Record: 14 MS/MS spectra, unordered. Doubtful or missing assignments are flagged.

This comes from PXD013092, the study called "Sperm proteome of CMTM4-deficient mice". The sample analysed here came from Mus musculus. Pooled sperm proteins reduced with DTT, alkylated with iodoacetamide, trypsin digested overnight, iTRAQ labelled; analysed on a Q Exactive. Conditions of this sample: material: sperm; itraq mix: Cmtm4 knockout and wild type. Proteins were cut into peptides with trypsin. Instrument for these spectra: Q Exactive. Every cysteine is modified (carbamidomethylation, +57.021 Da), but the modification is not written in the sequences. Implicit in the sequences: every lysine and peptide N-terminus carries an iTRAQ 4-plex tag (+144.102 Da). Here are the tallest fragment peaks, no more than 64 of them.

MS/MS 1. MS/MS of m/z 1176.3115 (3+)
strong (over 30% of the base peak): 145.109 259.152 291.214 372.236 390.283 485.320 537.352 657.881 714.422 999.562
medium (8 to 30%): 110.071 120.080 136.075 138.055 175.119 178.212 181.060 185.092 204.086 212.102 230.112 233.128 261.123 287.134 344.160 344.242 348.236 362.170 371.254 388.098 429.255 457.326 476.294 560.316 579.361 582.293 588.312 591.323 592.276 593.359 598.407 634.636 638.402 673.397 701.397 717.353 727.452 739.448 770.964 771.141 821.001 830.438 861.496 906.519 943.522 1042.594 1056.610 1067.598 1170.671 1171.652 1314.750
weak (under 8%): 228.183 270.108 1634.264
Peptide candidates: {"NIILEEGKEILVGDVGQTVDDPYTTFVK isolated at M+2": 0.98}
Calculated monoisotopic mass: 3523.9027 Da
Peak assignments: y(1) 291.214, b(1) 259.152, b(2) 372.236, y(7) 999.562, y(2) 390.283, b(3) 485.320, whole tag 145.109, b(9)(2+) 657.881, y(3) 537.352, b(10)(2+) 714.422, b(11)(2+) 770.964, y(4) 638.402, y(5) 739.448, immonium Y 136.075, b(8)(2+) 593.359, immonium F 120.080, internal-PY-CO 233.128, internal-EEGK 588.312, a(2) 344.242, b(4) 598.407, b(14)(2+) 906.519, internal-PY 261.123, a(3) 457.326, internal-PYT 362.170, b(5) 727.452, b(9) 1314.750, internal-PYT-H2O 344.160, internal-GQT 287.134, internal-QT-H2O 212.102, internal-QT 230.112

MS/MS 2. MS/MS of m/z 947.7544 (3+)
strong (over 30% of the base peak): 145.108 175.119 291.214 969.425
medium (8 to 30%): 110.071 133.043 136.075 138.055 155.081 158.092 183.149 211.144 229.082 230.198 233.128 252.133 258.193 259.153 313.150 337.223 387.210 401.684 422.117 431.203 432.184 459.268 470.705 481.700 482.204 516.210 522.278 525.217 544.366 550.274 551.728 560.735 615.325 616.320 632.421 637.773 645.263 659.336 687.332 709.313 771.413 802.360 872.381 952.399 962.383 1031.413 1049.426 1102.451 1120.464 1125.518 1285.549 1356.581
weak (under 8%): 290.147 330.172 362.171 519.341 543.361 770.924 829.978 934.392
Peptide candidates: {"NQYHDCSAPGPLACGVPYTCCIR isolated at M+1": 0.99}
Calculated monoisotopic mass: 2839.2420 Da
Peak assignments: y(7) 969.425, whole tag 145.108, y(1) 175.119, b(3) 550.274, b(5) 802.360, b(8)-H2O(2+) 551.728, b(7)-H2O(2+) 516.210, b(7)-H2O 1031.413, internal-PG 155.081, internal-PL-CO 183.149, b(4) 687.332, b(10)(2+) 637.773, b(2) 387.210, y(10) 1285.549, immonium H 110.071, a(3) 522.278, b(8)(2+) 560.735, y(9) 1125.518, b(5)(2+) 401.684, b(8)-H2O 1102.451, b(8) 1120.464, internal-PGP 252.133, a(4) 659.336, y(7)-NH3 952.399, b(6)(2+) iso1 482.204, y(11) 1356.581, b(7)(2+) 525.217, internal-SAPG 313.150, y(5) 709.313, b(6)(2+) 481.700, immonium C(cam) 133.043, immonium Y 136.075, y(3)-NH3 431.203, b(6) 962.383, b(7) 1049.426, y(6) 872.381, b(1) 259.153, internal-PL 211.144, internal-TCC 422.117, y(1)-NH3 158.092, internal-PYT 362.171, a(6) 934.392

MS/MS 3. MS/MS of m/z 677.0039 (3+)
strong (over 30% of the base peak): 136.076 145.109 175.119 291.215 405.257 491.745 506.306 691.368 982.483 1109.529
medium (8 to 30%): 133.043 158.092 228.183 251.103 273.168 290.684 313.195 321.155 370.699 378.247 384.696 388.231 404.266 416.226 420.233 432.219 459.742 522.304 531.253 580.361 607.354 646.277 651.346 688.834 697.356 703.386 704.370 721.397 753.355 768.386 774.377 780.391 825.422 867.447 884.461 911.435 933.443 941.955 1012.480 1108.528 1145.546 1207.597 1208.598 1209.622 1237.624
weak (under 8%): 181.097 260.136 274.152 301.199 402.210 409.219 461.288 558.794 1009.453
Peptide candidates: {"QEEDKPTMEEIAYR isolated at M+2": 0.99}
Calculated monoisotopic mass: 2025.9921 Da
Peak assignments: immonium Y 136.076, whole tag 145.109, y(9) 1109.529, y(1) 175.119, y(10)(2+) 691.368, b(4) 646.277, y(7) 911.435, b(1) 273.168, b(10)(2+) 753.355, y(4) 522.304, b(5)(2+) 459.742, y(6) 780.391, b(9)(2+) 688.834, y(2)-NH3 321.155, y(5) 651.346, y(8) 1012.480, y(1)-NH3 158.092, b(3) 531.253, b(7)(2+) 558.794, y(3) 409.219, b(2) 402.210

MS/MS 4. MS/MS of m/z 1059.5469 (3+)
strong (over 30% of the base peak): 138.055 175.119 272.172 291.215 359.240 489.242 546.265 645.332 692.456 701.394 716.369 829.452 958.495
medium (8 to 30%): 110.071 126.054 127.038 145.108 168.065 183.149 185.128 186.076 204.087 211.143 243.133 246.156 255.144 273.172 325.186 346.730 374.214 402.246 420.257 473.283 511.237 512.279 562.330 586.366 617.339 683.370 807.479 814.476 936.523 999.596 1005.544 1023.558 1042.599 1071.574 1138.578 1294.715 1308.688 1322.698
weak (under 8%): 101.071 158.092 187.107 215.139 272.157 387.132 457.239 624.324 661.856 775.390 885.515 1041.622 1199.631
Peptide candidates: {"TQDGVALEIQPLNSQEGLDSEDKEK isolated at M+1": 0.80, "TQDGVALEIQPLN[Deamidated]SQEGLDSEDKEK": 0.15}
The extra dalton could be deamidation or an isotope peak.
Peak assignments (top candidate): b(6) 716.369, b(5) 645.332, b(8) 958.495, b(4) 546.265, y(3) 692.456, b(7) 829.452, b(3) 489.242, y(1) 291.215, y(8)-H2O(2+) 617.339, y(6) 1023.558, internal-PL-CO 183.149, whole tag 145.108, y(6)(2+) 512.279, y(3)(2+) 346.730, y(4) 807.479, y(2) 420.257, b(1) 246.156, internal-PL 211.143, y(7) 1138.578, y(9) 1308.688, b(9) 1071.574, internal-PLN 325.186, y(2)-H2O 402.246, y(5) 936.523, internal-LE 243.133, internal-AL 185.128, b(2) 374.214, y(6)-H2O 1005.544, immonium Q 101.071, internal-LE-CO 215.139, b(10) 1199.631

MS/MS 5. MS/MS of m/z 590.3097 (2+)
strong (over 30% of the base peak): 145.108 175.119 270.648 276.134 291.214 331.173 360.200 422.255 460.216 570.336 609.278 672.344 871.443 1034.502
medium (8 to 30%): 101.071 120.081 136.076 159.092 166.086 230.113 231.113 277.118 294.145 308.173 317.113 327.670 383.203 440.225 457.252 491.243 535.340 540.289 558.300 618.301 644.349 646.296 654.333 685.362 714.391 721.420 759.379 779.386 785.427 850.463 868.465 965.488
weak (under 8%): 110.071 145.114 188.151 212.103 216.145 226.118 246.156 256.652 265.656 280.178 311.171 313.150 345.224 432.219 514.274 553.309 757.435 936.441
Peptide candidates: {"YWDIGPQR isolated at M+1": 0.99}
Calculated monoisotopic mass: 1177.6002 Da
Peak assignments: y(5) 570.336, y(7) 871.443, b(3) 609.278, whole tag 145.108, y(1) 175.119, y(4) 457.252, y(6) 685.362, y(4)-NH3 440.225, b(1) 308.173, immonium Y 136.076, y(3)-NH3 383.203, immonium W 159.092, immonium Q 101.071, b(5) 779.386, a(1) 280.178, y(5)-NH3 553.309

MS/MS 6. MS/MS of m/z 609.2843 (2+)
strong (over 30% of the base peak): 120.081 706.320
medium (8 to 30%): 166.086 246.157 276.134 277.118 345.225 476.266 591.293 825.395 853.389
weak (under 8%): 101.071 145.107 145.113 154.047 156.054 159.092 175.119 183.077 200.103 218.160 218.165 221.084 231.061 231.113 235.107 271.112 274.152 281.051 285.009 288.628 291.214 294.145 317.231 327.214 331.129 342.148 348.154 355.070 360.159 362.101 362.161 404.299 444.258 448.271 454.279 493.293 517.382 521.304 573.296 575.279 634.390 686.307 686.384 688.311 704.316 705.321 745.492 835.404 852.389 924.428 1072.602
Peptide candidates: {"TVMDDFAQF": 0.99}
Calculated monoisotopic mass: 1216.5556 Da
Termini: one end was not made by the enzyme
Peak assignments: b(5) 706.320, immonium F 120.081, b(6) 853.389, b(4) 591.293, y(2)-H2O 276.134, y(2)-NH3 277.118, y(1) 166.086, b(2) 345.225, a(6) 825.395, b(3) 476.266, b(1) 246.157, immonium Q 101.071, internal-AQ 200.103, a(3) 448.271, b(7) 924.428, b(5)-H2O 688.311, y(2) 294.145, internal-DD 231.061, y(3)-NH3 348.154, a(2) 317.231, a(1) 218.160, internal-MDD 362.101, b(2)-H2O 327.214

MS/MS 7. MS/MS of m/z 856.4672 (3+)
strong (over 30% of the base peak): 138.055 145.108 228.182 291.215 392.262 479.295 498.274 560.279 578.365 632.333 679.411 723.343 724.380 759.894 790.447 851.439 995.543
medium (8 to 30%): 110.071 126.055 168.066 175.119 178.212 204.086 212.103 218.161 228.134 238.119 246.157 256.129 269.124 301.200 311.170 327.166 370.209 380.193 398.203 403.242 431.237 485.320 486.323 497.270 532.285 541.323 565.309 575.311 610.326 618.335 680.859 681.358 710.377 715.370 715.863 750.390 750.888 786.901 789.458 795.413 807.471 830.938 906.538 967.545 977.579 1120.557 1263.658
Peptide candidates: {"TGQEYKPGNPSAAAVQTVSTK isolated at M+1": 0.99}
Calculated monoisotopic mass: 2565.3764 Da
Peak assignments: y(3) 479.295, b(9)(2+) 632.333, y(1) 291.215, y(2) 392.262, whole tag 145.108, y(5) 679.411, b(4) 560.279, b(6) 995.543, b(6)(2+) 498.274, y(4) 578.365, b(12)(2+) 759.894, b(5) 723.343, y(6)-NH3 790.447, b(11)(2+) 724.380, y(6) 807.471, b(3) 431.237, b(11)-H2O(2+) 715.370, a(1) 218.161, b(12)-H2O(2+) 750.888, b(13)(2+) 795.413, y(7) 906.538, a(6) 967.545, internal-PGN 269.124, internal-PSAAAV 497.270, a(4) 532.285, b(9) 1263.658, internal-PSA 256.129, b(8)(2+) 575.311, internal-NP 212.103, b(1) 246.157, internal-PSAAA 398.203, internal-VQ 228.134, internal-EYK 565.309, internal-AAVQ 370.209, b(10)(2+) iso1 681.358, b(11)-NH3(2+) 715.863, y(6)-H2O 789.458, a(3) 403.242, internal-KPGN 541.323, y(8) 977.579, internal-PSAA 327.166, b(14)(2+) 830.938, b(10)(2+) 680.859, b(13)-NH3(2+) 786.901, internal-PSA-H2O 238.119

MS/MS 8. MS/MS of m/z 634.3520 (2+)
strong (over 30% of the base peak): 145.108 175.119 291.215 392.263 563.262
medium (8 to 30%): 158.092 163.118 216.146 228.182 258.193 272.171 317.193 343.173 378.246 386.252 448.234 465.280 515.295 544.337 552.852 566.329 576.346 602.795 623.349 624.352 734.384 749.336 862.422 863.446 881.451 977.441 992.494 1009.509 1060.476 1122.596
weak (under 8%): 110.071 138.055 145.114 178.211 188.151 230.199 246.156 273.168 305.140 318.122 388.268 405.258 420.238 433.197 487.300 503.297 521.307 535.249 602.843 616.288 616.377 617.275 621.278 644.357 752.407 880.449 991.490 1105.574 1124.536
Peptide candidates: {"LQEQGTSSK isolated at M+2": 0.99}
Calculated monoisotopic mass: 1264.6867 Da
Peak assignments: y(1) 291.215, whole tag 145.108, parent-H2O(2+) 624.352, y(3) 465.280, y(2) 378.246, b(1) 258.193, y(7) iso1 881.451, y(5) 623.349, y(8)-NH3 iso1 992.494, b(3) 515.295, y(4) 566.329, b(2) 386.252, y(6)-NH3 734.384, a(1) 230.199, y(8)-NH3 991.490, y(7) 880.449, a(3) 487.300

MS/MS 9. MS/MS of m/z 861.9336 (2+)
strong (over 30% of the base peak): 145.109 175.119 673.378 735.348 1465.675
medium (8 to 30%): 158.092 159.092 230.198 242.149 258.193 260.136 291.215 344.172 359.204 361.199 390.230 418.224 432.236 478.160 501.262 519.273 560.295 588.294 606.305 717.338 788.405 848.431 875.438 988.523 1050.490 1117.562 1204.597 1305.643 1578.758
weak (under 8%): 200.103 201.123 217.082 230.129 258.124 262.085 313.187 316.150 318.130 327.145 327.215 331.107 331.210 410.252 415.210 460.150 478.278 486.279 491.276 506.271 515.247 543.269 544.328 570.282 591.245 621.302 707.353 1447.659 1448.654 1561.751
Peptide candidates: {"ICTSEISDIQAWR": 0.99}
Calculated monoisotopic mass: 1721.8529 Da
Termini: one end was not made by the enzyme
Peak assignments: y(5) 673.378, whole tag 145.109, y(1) 175.119, y(12) 1465.675, b(5) 735.348, b(1) 258.193, y(10) 1204.597, y(11) 1305.643, y(7) 875.438, y(8) 988.523, a(1) 230.198, b(2) 418.224, y(2)-NH3 344.172, b(8) 1050.490, immonium W 159.092, b(5)-H2O 717.338, y(2) 361.199, y(4) 560.295, b(3)-H2O 501.262, y(3) 432.236, y(9) 1117.562, internal-CTSE 478.160, y(6) 788.405, b(4)-H2O 588.294, b(6) 848.431, a(2) 390.230, internal-IQ 242.149, b(4) 606.305, y(1)-NH3 158.092, b(3) 519.273, internal-ISD 316.150, internal-IQA 313.187, y(3)-NH3 415.210, internal-AW 258.124, internal-SE 217.082, internal-CT 262.085, y(12)-NH3 1448.654, a(5) 707.353, y(4)-NH3 543.269, internal-QA 200.103, y(12)-H2O 1447.659, internal-TSE 318.130, internal-IS 201.123, internal-AW-CO 230.129, a(3) 491.276

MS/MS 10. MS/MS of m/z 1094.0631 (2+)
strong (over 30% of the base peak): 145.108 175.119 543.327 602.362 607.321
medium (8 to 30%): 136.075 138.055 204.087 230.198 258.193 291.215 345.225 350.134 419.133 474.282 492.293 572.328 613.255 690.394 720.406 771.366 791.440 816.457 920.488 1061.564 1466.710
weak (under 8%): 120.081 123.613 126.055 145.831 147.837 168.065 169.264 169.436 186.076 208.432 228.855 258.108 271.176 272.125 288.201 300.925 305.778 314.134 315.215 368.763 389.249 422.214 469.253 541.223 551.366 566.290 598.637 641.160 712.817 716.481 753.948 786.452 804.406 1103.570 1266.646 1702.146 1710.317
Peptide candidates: {"ISFDLAEYTADVDGVGTLR isolated at M+1": 0.99}
Calculated monoisotopic mass: 2185.1025 Da
Peak assignments: y(6) 602.362, b(4) 607.321, y(1) 175.119, whole tag 145.108, y(8) 816.457, b(1) 258.193, b(5) 720.406, a(1) 230.198, b(3) 492.293, immonium Y 136.075, b(7) 920.488, b(2) 345.225, y(14) 1466.710, internal-SFD 350.134, b(3)-H2O 474.282, b(6) 791.440, y(2)-NH3 271.176, y(2) 288.201, y(11) 1103.570, y(3) 389.249, internal-VDG 272.125, immonium F 120.081

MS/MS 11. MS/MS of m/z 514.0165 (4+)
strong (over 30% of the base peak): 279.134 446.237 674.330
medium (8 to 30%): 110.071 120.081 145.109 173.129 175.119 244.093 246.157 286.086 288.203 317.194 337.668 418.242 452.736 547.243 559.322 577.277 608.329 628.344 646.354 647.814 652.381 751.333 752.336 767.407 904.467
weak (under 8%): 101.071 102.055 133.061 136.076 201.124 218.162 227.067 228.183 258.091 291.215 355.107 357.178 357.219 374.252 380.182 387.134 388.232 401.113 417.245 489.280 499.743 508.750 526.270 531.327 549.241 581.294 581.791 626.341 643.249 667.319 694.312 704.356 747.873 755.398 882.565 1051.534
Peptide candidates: {"TAELSLDQFHDKTPY": 0.99}
Calculated monoisotopic mass: 2052.0408 Da
Termini: one end was not made by the enzyme
Peak assignments: b(3) 446.237, y(2) 279.134, b(4) 559.322, b(5)-H2O 628.344, internal-LS-CO 173.129, immonium F 120.081, a(3) 418.242, internal-DQ 244.093, y(5) 767.407, b(2) 317.194, y(6) 904.467, y(9)(2+) 647.814, y(6)(2+) 452.736, immonium H 110.071, b(1) 246.157, y(4) 652.381, b(5) 646.354, whole tag 145.109, internal-LS 201.124, y(7)(2+) 526.270, y(8)-NH3(2+) 581.791, a(4) 531.327, immonium Y 136.076, internal-DKT 489.280, a(1) 218.162, internal-HDKT 626.341, y(7) 1051.534, y(8)-H2O(2+) 581.294, immonium E 102.055, y(10)(2+) 704.356, y(3) 380.182, y(11)(2+) 747.873, internal-KT 374.252, internal-LDQ 357.178, immonium Q 101.071, internal-DK 388.232

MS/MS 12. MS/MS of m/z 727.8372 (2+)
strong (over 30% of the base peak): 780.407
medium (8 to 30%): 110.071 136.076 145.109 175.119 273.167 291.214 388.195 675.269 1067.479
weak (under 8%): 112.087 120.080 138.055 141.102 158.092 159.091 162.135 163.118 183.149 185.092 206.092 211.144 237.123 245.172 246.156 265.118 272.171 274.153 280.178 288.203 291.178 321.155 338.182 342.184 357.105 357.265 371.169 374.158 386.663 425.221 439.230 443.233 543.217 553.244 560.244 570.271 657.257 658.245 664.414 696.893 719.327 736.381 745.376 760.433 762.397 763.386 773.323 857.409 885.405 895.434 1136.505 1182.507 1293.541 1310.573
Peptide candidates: {"QN[Deamidated]GDDPLMTYR": 0.99}
Calculated monoisotopic mass: 1453.6629 Da
Peak assignments: y(6) 780.407, y(1) 175.119, whole tag 145.109, b(5) 675.269, b(2) 388.195, b(1) 273.167, y(9) 1067.479, immonium Y 136.076, internal-PL 211.144, y(7) 895.434, a(1) 245.172, b(4) 560.244, y(2)-NH3 321.155, y(10) 1182.507, y(6)-NH3 763.386, internal-PL-CO 183.149, b(5)-NH3 658.245, y(5)(2+) 342.184, y(3) 439.230, b(2)-NH3 371.169, y(1)-NH3 158.092, y(2) 338.182, y(6)-H2O 762.397, b(7) 885.405, y(4)-NH3 553.244, internal-TY 265.118, internal-TY-CO 237.123, immonium R-NH3 112.087, y(4) 570.271, internal-PLMT 443.233, a(7) 857.409, b(5)-H2O 657.257, parent-NH3(2+) 719.327, b(4)-NH3 543.217

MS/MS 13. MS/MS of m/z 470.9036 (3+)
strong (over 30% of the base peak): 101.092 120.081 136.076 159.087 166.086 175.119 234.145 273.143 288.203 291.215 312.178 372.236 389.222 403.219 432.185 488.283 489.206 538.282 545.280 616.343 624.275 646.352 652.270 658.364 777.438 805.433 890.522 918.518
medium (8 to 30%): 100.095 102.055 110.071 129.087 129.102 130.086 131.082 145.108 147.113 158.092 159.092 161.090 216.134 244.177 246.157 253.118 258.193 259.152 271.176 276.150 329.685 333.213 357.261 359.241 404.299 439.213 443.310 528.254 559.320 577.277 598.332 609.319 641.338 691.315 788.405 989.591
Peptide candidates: {"DGN[Deamidated]GYISAAELR": 0.95}
Calculated monoisotopic mass: 1409.6909 Da
Peak assignments: y(4) 488.283, b(4) 489.206, y(6) 646.352, y(1) 175.119, immonium Y 136.076, b(5) 652.270, a(5) 624.275, b(3) 432.185, y(2) 288.203, whole tag 145.108, y(5) 559.320, y(1)-NH3 158.092, y(2)-NH3 271.176, immonium E 102.055

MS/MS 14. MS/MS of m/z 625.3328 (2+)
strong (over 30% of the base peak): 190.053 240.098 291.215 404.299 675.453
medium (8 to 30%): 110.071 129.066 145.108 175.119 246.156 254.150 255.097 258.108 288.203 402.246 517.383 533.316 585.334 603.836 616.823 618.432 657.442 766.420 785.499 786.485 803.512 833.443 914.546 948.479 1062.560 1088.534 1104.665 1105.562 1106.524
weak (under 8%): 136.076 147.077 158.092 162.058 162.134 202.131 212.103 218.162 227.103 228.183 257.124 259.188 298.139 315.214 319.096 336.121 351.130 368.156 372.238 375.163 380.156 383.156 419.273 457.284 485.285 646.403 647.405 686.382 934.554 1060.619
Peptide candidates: {"R[Deamidated]DFTPAELR": 0.40}
Peak assignments: whole tag 145.108, y(1) 175.119, y(2) 288.203, y(8) 948.479, parent-NH3(2+) 616.823, y(5) 585.334, y(6) 686.382, y(1)-NH3 158.092